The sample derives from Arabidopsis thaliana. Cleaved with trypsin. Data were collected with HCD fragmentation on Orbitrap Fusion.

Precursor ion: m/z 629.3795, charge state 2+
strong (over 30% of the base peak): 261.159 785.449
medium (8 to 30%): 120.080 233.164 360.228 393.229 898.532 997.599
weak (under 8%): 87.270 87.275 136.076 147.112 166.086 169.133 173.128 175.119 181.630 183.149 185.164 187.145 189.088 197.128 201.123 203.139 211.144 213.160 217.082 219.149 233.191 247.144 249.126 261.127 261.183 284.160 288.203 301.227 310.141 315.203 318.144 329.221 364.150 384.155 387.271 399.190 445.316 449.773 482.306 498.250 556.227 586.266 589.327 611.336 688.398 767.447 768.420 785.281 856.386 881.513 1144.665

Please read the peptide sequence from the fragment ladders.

A neutral mass of 1256.744 Da follows from the precursor at m/z 629.3795 with charge 2+.

Series: y; read from: C-terminus; start: water plus a proton (19.018):
y1 175.119: +156.101 = R
y2 288.203: +113.084 = L/I
y3 387.271: +99.068 = V
y5 589.327: +202.056 = a mass that would fit D + S
y6 688.398: +99.071 = V
y7 785.449: +97.051 = P
y8 898.532: +113.083 = L/I
y9 997.599: +99.067 = V
y10 1144.665: +147.066 = F
What is left from the last y ion to MH+: 113.09 = L/I

b ladder, starting at 1.007 for a proton, read from the N-terminus:
b2 261.159: +260.152 = a mass that would fit F + L/I
b3 360.228: +99.069 = V

These singly charged ions give only part of the sequence: LFVLPV<gap 202.056>VLR. Each L may be isoleucine.

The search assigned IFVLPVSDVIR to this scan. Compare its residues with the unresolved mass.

202.056 = SD (calculated 202.059)
Peptide mass: 1256.749 Da (calculated).

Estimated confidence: firm
Identified fragments: 120.080 -> imm F | 169.133 -> int. PV-CO | 175.119 -> y1 | 183.149 -> int. LP-CO | 185.164 -> int. VL-CO | 197.128 -> int. PV | 211.144 -> int. LP | 213.160 -> int. VL | 219.149 -> int. FV-CO | 233.164 -> a2 | 247.144 -> int. FV | 261.159 -> b2 | 284.160 -> int. PVS | 288.203 -> y2 | 360.228 -> b3 | 387.271 -> y3 | 393.229 -> y7++ | 399.190 -> int. PVSD | 449.773 -> y8++ | 589.327 -> y5 | 611.336 -> int. PVSDVI | 688.398 -> y6 | 767.447 -> y7-H2O | 768.420 -> y7-NH3 | 785.449 -> y7 | 881.513 -> y8-NH3 | 898.532 -> y8 | 997.599 -> y9 | 1144.665 -> y10